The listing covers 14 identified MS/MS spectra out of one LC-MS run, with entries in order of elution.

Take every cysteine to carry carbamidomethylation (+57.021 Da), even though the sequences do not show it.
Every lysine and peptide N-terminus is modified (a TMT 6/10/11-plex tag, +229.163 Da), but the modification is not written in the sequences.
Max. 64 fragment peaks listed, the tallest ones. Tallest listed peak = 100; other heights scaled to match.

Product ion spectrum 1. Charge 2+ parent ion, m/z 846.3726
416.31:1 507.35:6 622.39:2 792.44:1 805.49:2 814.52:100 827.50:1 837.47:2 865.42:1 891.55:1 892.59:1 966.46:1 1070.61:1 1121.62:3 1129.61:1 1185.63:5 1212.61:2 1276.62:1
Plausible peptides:
1) WM(ox)YTGGEDCTAR	0.90
PTMs: oxidation on M2
Theoretical neutral mass: 1690.7282 Da
Backbone bonds with an ion: 4 of 11
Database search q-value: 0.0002
Organism: Homo sapiens
What each peak is: b1 = 416.31 | y4 = 507.35 | y5 = 622.39 | b4 = 827.50 | b7 = 1070.61 | b8 = 1185.63

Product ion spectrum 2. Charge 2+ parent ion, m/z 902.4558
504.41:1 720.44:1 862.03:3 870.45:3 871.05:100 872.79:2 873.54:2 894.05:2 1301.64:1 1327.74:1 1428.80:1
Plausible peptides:
1) M(ox)TGCLEFSEAGK	0.90
PTMs: oxidation on M1
Theoretical neutral mass: 1802.8949 Da
Backbone bonds with an ion: 3 of 11
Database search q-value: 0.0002
Organism: Homo sapiens
What each peak is: y3 = 504.41 | y5 = 720.44 | b11 = 1428.80

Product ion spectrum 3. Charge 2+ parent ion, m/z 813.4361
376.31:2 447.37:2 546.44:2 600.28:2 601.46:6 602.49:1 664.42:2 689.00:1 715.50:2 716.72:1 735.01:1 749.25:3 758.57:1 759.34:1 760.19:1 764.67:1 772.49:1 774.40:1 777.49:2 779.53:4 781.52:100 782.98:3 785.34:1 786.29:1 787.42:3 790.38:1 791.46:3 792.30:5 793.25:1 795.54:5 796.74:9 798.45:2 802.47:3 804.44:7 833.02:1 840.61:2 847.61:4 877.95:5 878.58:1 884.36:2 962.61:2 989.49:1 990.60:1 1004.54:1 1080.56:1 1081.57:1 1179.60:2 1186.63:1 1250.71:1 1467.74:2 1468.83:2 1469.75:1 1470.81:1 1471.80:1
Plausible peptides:
1) ATM(ox)DDMGLVAK	0.90
PTMs: oxidation on M3
Theoretical neutral mass: 1624.8570 Da
Backbone bonds with an ion: 3 of 10
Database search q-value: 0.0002
Organism: Homo sapiens
What each peak is: y1 = 376.31 | b5 = 779.53 | precursor-H2O^2 = 804.44 | y6 = 847.61 | y7 = 962.61

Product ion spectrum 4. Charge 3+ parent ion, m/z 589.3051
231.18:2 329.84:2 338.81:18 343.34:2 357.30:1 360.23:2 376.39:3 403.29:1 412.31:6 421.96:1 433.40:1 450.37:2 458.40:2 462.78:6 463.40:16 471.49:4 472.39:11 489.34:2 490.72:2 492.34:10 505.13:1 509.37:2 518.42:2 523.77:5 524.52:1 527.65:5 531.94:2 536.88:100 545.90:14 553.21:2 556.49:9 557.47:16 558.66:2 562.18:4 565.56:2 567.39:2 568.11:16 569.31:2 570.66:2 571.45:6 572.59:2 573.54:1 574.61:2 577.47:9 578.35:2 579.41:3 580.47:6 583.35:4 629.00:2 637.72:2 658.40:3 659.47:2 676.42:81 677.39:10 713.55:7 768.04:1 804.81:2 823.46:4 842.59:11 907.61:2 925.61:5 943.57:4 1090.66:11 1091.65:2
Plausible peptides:
1) LQLEETM(ox)PSPYGR	0.99
PTMs: oxidation on M7
Theoretical neutral mass: 1764.8919 Da
Backbone bonds with an ion: 7 of 12
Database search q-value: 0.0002
Organism: Homo sapiens
What each peak is: y6^2 = 338.81 | y7^2 = 412.31 | y8^2 = 462.78 | b2 = 471.49 | b6^2 = 472.39 | y4 = 492.34 | y9-H2O^2 = 518.42 | b7-H2O^2 = 536.88 | b7^2 = 545.90 | a3 = 556.49 | y5 = 579.41 | y6-H2O = 658.40 | y6-H2O iso1 = 659.47 | y6 = 676.42 | y6 iso1 = 677.39 | b4 = 713.55 | y7 = 823.46 | b5 = 842.59 | b6-H2O = 925.61 | b6 = 943.57 | b7 = 1090.66 | b7 iso1 = 1091.65

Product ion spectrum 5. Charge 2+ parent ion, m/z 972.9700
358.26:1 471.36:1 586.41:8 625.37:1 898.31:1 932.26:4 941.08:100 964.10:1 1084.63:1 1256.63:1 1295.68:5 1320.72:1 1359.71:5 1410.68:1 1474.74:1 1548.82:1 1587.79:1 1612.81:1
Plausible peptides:
1) QLDM(ox)QSSWVYETGR	0.90
PTMs: oxidation on M4
Theoretical neutral mass: 1943.9250 Da
Backbone bonds with an ion: 5 of 13
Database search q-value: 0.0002
Organism: Homo sapiens
What each peak is: b1 = 358.26 | b2 = 471.36 | b3 = 586.41 | y5 = 625.37 | b9 = 1320.72 | y11 = 1359.71 | y12 = 1474.74 | y13 = 1587.79 | b11 = 1612.81

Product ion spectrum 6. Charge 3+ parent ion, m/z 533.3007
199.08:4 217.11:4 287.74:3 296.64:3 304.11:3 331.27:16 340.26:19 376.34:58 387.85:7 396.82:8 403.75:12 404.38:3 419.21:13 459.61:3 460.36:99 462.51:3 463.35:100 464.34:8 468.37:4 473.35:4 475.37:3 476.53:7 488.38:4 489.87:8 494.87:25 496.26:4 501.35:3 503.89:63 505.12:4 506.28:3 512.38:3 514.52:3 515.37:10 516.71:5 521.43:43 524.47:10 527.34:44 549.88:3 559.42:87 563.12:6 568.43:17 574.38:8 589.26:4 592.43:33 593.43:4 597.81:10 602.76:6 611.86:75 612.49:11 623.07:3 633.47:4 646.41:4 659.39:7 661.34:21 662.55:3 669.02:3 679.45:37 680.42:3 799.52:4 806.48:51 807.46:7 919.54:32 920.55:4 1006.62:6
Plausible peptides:
1) VDTGGFLSESK	0.99
PTMs: only the fixed ones
Theoretical neutral mass: 1596.8765 Da
Backbone bonds with an ion: 6 of 10
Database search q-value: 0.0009
Organism: Homo sapiens
What each peak is: y4^2 = 340.26 | y1 = 376.34 | y5^2 = 396.82 | b6^2 = 403.75 | b7^2 = 460.36 | y2 = 463.35 | y2 iso1 = 464.34 | b8-H2O^2 = 494.87 | b8^2 = 503.89 | b9-H2O^2 = 559.42 | b9^2 = 568.43 | y3 = 592.43 | y3 iso1 = 593.43 | b10^2 = 611.86 | b5 = 659.39 | y4-H2O = 661.34 | y4 = 679.45 | y4 iso1 = 680.42 | b6 = 806.48 | b6 iso1 = 807.46 | b7 = 919.54 | b7 iso1 = 920.55 | b8 = 1006.62

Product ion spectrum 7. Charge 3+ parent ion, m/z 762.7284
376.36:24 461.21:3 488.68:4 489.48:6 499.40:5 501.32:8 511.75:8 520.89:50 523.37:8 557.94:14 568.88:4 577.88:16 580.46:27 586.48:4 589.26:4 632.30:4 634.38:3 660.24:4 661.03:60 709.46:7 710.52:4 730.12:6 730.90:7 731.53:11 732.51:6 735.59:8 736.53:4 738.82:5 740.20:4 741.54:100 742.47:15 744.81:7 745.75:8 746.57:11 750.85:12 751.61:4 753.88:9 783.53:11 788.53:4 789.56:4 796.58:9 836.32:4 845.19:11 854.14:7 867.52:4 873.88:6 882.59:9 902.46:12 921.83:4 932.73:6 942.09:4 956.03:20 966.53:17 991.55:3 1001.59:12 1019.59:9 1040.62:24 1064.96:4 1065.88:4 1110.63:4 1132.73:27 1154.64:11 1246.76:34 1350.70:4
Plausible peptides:
1) IGVSSDSGSINPM(ox)SEGFK	0.99
PTMs: oxidation on M13
Theoretical neutral mass: 2285.1615 Da
Backbone bonds with an ion: 11 of 17
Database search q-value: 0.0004
Organism: Homo sapiens
What each peak is: y1 = 376.36 | b3 = 499.40 | b9-H2O^2 = 501.32 | y7^2 = 520.89 | y2 = 523.37 | b10-H2O^2 = 557.94 | y8^2 = 577.88 | y3 = 580.46 | b4 = 586.48 | y9^2 = 634.38 | y4 = 709.46 | y4 iso1 = 710.52 | b6 = 788.53 | y5 = 796.58 | b15-H2O^2 = 845.19 | b15^2 = 854.14 | b16^2 = 882.59 | b17^2 = 956.03 | b9-H2O = 1001.59 | b9 = 1019.59 | y7 = 1040.62 | b10 = 1132.73 | y8 = 1154.64 | b11 = 1246.76

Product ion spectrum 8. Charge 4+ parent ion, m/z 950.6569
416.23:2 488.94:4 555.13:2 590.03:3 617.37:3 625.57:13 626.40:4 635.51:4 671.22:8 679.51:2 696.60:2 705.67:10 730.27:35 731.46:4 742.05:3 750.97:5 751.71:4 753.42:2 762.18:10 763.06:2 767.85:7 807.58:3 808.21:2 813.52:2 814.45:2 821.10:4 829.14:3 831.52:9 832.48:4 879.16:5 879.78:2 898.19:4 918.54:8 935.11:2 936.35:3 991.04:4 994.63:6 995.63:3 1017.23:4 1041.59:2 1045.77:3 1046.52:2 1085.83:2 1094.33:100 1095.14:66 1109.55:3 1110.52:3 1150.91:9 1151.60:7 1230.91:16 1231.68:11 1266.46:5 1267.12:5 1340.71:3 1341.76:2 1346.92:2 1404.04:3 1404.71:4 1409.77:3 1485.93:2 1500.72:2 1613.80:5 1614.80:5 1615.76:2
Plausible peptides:
1) QSGDLTYDCACLPGFEGQNCEVNVDDCPGHR	0.90
PTMs: only the fixed ones
Theoretical neutral mass: 3798.5970 Da
Backbone bonds with an ion: 9 of 30
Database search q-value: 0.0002
Organism: Homo sapiens
What each peak is: b4 = 617.37 | b6-H2O = 813.52 | b6 = 831.52 | b6 iso1 = 832.48 | y15^2 = 879.16 | b7 = 994.63 | b7 iso1 = 995.63 | y17^2 = 1017.23 | y19^2 = 1094.33 | b8 = 1109.55 | y20^2 = 1150.91 | y10-NH3 = 1151.60 | y21^2 = 1230.91 | b10 = 1340.71 | b10 iso1 = 1341.76 | b11 = 1500.72 | b12 = 1613.80 | b12 iso1 = 1614.80

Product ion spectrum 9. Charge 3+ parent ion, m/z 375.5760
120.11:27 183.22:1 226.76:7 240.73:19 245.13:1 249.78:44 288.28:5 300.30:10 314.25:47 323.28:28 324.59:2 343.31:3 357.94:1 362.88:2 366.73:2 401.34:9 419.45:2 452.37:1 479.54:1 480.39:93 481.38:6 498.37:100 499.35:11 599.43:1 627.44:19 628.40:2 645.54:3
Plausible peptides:
1) LHFPLLR	0.99
PTMs: only the fixed ones
Theoretical neutral mass: 1123.7069 Da
Backbone bonds with an ion: 5 of 6
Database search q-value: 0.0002
Organism: Homo sapiens
What each peak is: Imm-F = 120.11 | b2^2 = 240.73 | y4^2 = 249.78 | y2 = 288.28 | b3^2 = 314.25 | y5^2 = 323.28 | b1 = 343.31 | y3 = 401.34 | b5^2 = 419.45 | b2 = 480.39 | y4 = 498.37 | y4 iso1 = 499.35 | b3 = 627.44 | b3 iso1 = 628.40 | y5 = 645.54

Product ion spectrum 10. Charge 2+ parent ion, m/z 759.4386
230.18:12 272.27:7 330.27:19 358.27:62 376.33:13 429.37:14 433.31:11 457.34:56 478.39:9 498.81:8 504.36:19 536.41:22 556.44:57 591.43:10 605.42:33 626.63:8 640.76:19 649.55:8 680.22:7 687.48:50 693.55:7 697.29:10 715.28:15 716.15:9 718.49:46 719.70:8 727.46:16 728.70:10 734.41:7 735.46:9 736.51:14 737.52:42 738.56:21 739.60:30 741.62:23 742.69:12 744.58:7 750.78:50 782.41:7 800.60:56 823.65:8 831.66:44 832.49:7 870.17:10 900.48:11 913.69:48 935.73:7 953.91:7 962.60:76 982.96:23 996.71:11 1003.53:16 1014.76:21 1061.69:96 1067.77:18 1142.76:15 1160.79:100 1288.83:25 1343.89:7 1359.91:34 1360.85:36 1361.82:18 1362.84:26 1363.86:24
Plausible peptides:
1) QVVMLLTAGSGGR	0.99
PTMs: only the fixed ones
Theoretical neutral mass: 1516.8598 Da
Backbone bonds with an ion: 10 of 12
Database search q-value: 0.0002
Organism: Homo sapiens
What each peak is: y3-NH3 = 272.27 | a1 = 330.27 | b1 = 358.27 | y4 = 376.33 | a2 = 429.37 | y5 = 433.31 | b2 = 457.34 | y6 = 504.36 | b3 = 556.44 | y7 = 605.42 | b4 = 687.48 | y8 = 718.49 | precursor-H2O^2 = 750.78 | b5 = 800.60 | y9 = 831.66 | y9 iso1 = 832.49 | b6 = 913.69 | y10 = 962.60 | b7-H2O = 996.71 | b7 = 1014.76 | y11 = 1061.69 | b8-H2O = 1067.77 | b9 = 1142.76 | y12 = 1160.79 | b12 = 1343.89

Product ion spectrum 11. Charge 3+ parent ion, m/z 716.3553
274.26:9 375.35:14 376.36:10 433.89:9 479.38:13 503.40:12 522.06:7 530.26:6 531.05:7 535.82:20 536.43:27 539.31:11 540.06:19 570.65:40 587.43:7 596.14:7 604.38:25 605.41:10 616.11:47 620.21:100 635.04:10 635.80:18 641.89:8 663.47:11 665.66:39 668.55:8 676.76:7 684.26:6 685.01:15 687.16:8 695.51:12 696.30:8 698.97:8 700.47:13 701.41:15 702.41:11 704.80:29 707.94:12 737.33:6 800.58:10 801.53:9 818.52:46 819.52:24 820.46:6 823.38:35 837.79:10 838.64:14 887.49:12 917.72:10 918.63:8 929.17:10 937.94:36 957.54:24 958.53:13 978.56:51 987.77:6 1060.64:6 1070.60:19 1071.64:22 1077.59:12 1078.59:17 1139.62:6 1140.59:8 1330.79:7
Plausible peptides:
1) FYQCEICVVDTQTVR	0.99
PTMs: only the fixed ones
Theoretical neutral mass: 2146.0390 Da
Backbone bonds with an ion: 9 of 14
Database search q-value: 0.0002
Organism: Homo sapiens
What each peak is: y2 = 274.26 | y3 = 375.35 | y4 = 503.40 | y9-H2O^2 = 530.26 | y9^2 = 539.31 | y10^2 = 596.14 | y5 = 604.38 | y5 iso1 = 605.41 | b7^2 = 616.11 | b8^2 = 665.66 | b3 = 668.55 | y6-H2O = 701.41 | y7 = 818.52 | y7 iso1 = 819.52 | b11^2 = 823.38 | y8 = 917.72 | b5 = 957.54 | b5 iso1 = 958.53 | y9-NH3 = 1060.64 | b6 = 1070.60 | y9 = 1077.59

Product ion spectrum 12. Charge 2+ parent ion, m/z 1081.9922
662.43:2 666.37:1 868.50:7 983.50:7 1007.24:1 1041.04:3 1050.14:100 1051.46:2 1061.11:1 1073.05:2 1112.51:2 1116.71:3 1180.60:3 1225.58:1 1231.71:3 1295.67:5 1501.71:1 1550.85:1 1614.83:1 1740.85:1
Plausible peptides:
1) ESGYSDDEIM(ox)ELWSTR	0.90
PTMs: oxidation on M10
Theoretical neutral mass: 2161.9677 Da
Backbone bonds with an ion: 7 of 15
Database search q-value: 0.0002
Organism: Homo sapiens
What each peak is: y5 = 662.43 | b4 = 666.37 | b6 = 868.50 | b7 = 983.50 | y8 = 1051.46 | b8 = 1112.51 | y9 = 1180.60 | b9 = 1225.58 | y10 = 1295.67 | b11 = 1501.71 | b12 = 1614.83

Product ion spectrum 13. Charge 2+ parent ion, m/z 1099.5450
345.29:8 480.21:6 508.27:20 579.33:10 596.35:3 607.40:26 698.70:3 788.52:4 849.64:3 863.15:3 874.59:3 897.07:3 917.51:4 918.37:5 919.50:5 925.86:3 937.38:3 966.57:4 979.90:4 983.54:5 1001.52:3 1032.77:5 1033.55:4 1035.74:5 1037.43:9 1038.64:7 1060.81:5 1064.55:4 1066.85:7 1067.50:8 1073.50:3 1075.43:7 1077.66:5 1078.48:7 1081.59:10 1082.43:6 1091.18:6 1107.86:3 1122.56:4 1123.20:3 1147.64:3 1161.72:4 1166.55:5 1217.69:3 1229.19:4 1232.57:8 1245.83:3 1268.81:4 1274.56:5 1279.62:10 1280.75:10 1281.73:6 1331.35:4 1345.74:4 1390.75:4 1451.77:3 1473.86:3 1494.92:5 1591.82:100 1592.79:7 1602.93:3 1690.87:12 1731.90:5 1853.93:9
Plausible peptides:
1) DYVPSQLEALQEEYER	0.99
PTMs: only the fixed ones
Theoretical neutral mass: 2197.0742 Da
Backbone bonds with an ion: 11 of 15
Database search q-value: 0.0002
Organism: Homo sapiens
What each peak is: b1 = 345.29 | a2 = 480.21 | b2 = 508.27 | a3 = 579.33 | y4 = 596.35 | b3 = 607.40 | b6 = 919.50 | y7 = 966.57 | y8 = 1037.43 | b8 = 1161.72 | y9 = 1166.55 | b9 = 1232.57 | y10 = 1279.62 | b10 = 1345.74 | y11-NH3 = 1390.75 | b11 = 1473.86 | y13 = 1591.82 | y13 iso1 = 1592.79 | b12 = 1602.93 | y14 = 1690.87 | b13 = 1731.90 | y15 = 1853.93

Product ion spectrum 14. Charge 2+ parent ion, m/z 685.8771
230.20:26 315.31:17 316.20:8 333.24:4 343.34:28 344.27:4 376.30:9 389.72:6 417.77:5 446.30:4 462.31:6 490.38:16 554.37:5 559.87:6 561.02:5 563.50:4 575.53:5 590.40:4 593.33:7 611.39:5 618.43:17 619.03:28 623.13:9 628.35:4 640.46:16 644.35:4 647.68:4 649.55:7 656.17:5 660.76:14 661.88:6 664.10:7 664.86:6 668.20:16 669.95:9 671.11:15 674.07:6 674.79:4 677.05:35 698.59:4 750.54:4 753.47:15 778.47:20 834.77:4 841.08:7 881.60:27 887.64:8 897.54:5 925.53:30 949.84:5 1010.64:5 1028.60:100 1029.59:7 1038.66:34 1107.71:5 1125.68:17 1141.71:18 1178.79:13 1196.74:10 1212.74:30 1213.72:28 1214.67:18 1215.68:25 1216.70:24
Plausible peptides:
1) IFQCFLSAR	0.99
PTMs: only the fixed ones
Theoretical neutral mass: 1369.7379 Da
Backbone bonds with an ion: 8 of 8
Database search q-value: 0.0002
Organism: Homo sapiens
What each peak is: a1 = 315.31 | y3 = 333.24 | b1 = 343.34 | y4 = 446.30 | a2 = 462.31 | b2 = 490.38 | y5-H2O = 575.53 | a3 = 590.40 | y5 = 593.33 | b3 = 618.43 | precursor-H2O^2 = 677.05 | a4 = 750.54 | y6 = 753.47 | b4 = 778.47 | y7 = 881.60 | a5 = 897.54 | b5 = 925.53 | y8 = 1028.60 | y8 iso1 = 1029.59 | b6 = 1038.66 | b7-H2O = 1107.71 | b7 = 1125.68 | b8-H2O = 1178.79 | b8 = 1196.74

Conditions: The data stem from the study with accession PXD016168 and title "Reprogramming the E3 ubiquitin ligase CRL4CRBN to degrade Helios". Species sampled: Homo sapiens. Conditions of this sample: run type: fraction series; strain: Jurkat; material: cells; health: T-cell acute lymphoblastic leukemia cell line; time: 4 hours; tmt channels: vehicle (DMSO) x3, ALV1 1 µM, ALV2 1 µM; fraction: 20. Protease for the digest: trypsin. Instrument = Orbitrap Fusion Lumos; fragmentation = CID. Fragment tolerance: 0.5 m/z.